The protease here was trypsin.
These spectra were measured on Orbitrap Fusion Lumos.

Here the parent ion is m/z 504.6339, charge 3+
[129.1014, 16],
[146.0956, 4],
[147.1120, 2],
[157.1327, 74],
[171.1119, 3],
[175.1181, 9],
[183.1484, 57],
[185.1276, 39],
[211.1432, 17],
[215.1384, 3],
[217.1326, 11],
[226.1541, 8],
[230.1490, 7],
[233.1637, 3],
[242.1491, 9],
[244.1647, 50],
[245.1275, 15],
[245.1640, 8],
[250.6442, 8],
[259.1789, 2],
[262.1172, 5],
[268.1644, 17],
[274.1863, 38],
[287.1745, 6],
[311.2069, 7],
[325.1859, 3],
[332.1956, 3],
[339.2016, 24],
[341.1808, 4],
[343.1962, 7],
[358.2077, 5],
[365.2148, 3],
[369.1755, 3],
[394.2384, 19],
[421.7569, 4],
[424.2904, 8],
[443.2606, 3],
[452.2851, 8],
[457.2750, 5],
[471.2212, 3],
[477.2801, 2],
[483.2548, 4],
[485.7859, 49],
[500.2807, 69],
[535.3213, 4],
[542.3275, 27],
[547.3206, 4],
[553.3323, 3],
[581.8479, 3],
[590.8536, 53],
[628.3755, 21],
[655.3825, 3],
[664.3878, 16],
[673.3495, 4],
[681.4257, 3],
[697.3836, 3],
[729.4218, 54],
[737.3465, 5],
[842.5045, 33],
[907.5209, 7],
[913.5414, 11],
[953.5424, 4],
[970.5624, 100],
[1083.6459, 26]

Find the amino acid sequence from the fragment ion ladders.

The precursor's neutral mass is 1510.880 Da, given m/z 504.6339 and charge 3+.

Series: y; read from: C-terminus; start: water plus a proton (19.018):
y1 175.1181: +156.1003 = R
y2 274.1863: +99.0682 = V
y4 500.2807: +226.0944 = a gap that fits E + P (order open)
y5 628.3755: +128.0948 = K
y6 729.4218: +101.0463 = T
y7 842.5045: +113.0827 = L/I
y8 913.5414: +71.0369 = A
y9 970.5624: +57.0210 = G
y10 1083.6459: +113.0835 = L/I
Gap between the last y ion and the whole peptide (MH+): 428.24 = an open gap

b ladder, read from the N-terminal end, beginning with a proton (1.007):
b2 185.1276: +184.1203 = a gap that fits A + L/I (order open)
b3 332.1956: +147.0680 = F
b5 542.3275: +210.1319 = a gap that fits L/I + P (order open)

The complement of y 1083.6459 lies 97.05 from b 332.1956: P

Result: {184.1203}FPLGALTK{226.0944}VR, incomplete where a mass is shown. I and L are not distinguished.

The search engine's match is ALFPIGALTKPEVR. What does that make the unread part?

The gap of 184.1203 is AL, calculated 184.121.
The gap of 226.0944 is PE, calculated 226.095.
Whole peptide: calculated 1510.887 Da, measured 1510.880.

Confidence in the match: 0.99
Peak annotations: 157.1327 = a2+, 171.1119 = int(IG), 175.1181 = y1+, 183.1484 = int(PI-CO), 185.1276 = b2+, 211.1432 = int(PI), 215.1384 = int(LT), 217.1326 = int(FP-CO), 226.1541 = int(KP), 230.1490 = int(TK), 242.1491 = int(IGA), 245.1275 = int(FP), 250.6442 = y4++, 268.1644 = int(PIG), 274.1863 = y2+, 332.1956 = b3+, 339.2016 = int(PIGA), 343.1962 = int(GALT), 365.2148 = y6++, 394.2384 = y11+++, 421.7569 = y7++, 443.2606 = y12+++, 452.2851 = int(PIGAL), 457.2750 = y8++, 483.2548 = y4-NH3+, 485.7859 = y9++, 500.2807 = y4+, 542.3275 = b5+, 553.3323 = int(PIGALT), 581.8479 = y11-H2O++, 590.8536 = y11++, 628.3755 = y5+, 655.3825 = y12-H2O++, 664.3878 = y12++, 729.4218 = y6+, 842.5045 = y7+, 913.5414 = y8+, 953.5424 = y9-NH3+, 970.5624 = y9+, 1083.6459 = y10+